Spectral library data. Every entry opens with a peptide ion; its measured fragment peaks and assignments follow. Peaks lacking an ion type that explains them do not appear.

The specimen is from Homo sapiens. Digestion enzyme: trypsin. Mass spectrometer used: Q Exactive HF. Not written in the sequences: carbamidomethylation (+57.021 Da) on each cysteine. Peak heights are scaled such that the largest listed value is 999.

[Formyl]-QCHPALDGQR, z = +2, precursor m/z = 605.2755
84.045  111 (Imm-Q-NH3)
86.097  33 (Imm-L/I)
101.072  31 (Imm-Q)
110.072  999 (Imm-H)
129.066  52 (a1)
133.044  56 (Imm-C(cam))
141.102  52 (internal-PA-CO)
157.061  99 (b1)
158.093  34 (y1-NH3)
169.098  36 (internal-PA)
175.120  196 (y1)
235.120  22 (internal-HP)
298.098  24 (internal-CH)
299.081  47 (b2-H2O)
317.092  59 (b2)
360.199  305 (y3)
397.209  49 (internal-PALD)
426.156  82 (a3)
438.231  26 (y8-H2O(2+))
447.232  25 (y8(2+))
454.150  59 (b3)
475.227  41 (y4)
588.310  22 (y5)
622.236  22 (b5)
659.345  46 (y6)
756.401  178 (y7)
Confidence: very likely